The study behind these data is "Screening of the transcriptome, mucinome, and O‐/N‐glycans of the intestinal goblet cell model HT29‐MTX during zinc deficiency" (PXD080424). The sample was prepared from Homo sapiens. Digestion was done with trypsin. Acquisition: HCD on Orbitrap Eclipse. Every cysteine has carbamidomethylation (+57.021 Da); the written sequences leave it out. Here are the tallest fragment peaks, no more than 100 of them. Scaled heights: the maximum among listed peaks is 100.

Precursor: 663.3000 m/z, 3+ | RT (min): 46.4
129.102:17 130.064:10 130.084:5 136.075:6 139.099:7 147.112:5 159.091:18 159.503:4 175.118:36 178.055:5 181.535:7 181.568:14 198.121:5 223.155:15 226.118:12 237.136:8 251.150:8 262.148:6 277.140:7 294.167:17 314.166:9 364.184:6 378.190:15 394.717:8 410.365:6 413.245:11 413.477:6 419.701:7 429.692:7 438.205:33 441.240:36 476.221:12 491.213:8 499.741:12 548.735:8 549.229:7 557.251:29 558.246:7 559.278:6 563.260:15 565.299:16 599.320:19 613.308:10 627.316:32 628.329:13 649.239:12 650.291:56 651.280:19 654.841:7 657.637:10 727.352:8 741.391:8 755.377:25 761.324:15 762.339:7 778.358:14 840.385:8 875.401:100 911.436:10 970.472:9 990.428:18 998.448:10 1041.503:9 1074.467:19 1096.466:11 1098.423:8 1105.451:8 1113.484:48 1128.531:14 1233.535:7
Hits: {"RHFWQQDDPQSSWDR": 0.99}
Mods: none | Molecular formula: C87H118N28O27 | Monoisotopic mass: 1986.8721 Da | Backbone bonds with an ion: 12 of 14 | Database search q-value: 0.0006 | Species: Bos taurus | Precursor neutral mass: 1986.878 Da
Assignments:
imm(W)	159.09
y1+	175.12
internal PQ	226.12
b2-NH3+	277.14
b2+	294.17
b4++	314.17
b5++	378.19
a3+	413.25
y7-NH3++	429.69
y7++	438.21
b3+	441.24
y3+	476.22
b7-NH3++	491.21
b7++	499.74
b8-NH3++	548.74
b8++	557.25
y4+	563.26
a4+	599.32
b4+	627.32
y5+	650.29
b5+	755.38
y6-NH3+	761.32
y6+	778.36
y7+	875.40
a7+	970.47
y8+	990.43
b7+	998.45
b8-NH3+	1096.47
y9+	1105.45
b8+	1113.48
y10+	1233.54